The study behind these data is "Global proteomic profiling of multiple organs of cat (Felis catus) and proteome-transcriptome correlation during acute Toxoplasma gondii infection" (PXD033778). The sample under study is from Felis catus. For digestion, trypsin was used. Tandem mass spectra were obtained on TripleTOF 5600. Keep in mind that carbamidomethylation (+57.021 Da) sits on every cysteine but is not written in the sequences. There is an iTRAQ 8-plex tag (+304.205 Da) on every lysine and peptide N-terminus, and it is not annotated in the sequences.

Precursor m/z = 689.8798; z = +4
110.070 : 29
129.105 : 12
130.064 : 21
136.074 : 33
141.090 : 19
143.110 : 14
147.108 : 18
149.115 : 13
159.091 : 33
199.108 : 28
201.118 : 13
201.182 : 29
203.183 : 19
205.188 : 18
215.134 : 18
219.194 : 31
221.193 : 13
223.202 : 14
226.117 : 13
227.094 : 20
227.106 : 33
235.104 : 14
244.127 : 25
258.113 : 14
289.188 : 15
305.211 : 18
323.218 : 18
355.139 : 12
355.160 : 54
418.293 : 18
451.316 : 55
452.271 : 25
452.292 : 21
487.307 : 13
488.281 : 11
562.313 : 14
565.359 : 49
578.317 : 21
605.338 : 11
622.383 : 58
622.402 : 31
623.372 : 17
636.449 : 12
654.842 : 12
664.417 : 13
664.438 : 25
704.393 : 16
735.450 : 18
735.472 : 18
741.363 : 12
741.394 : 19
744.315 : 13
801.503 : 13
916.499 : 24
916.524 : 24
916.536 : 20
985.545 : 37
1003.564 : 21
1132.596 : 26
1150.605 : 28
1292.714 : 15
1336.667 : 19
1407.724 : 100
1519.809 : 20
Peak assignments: y1 +K 451.316, y3 +GN 622.383, y4 +L 735.472, b2 +FL 565.359, b3 +V 664.438, b4 +H 801.503, b5 +D 916.524, b6 +S 1003.564, b7 +F 1150.605, b9 +WA 1407.724, b6-H2O 985.545, b7-H2O 1132.596, a3 636.449, internal PEQ 355.160, imm. H 110.070, imm. W 159.091
Putative peptide: FLVHDSFWALPEQFLGNK
Assignment confidence: confident, 99%
Formula: C118[13C]14H194N30[15N]2O32; Share of listed intensity explained: 40%; Backbone bonds with an ion: 10 of 17; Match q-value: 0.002; Protein: Heparan sulfate proteoglycan 2 (HSPG2, A0ABI8AJX6); Location: 606-623; Taxon: Felis catus; Precursor neutral mass: 2755.490 Da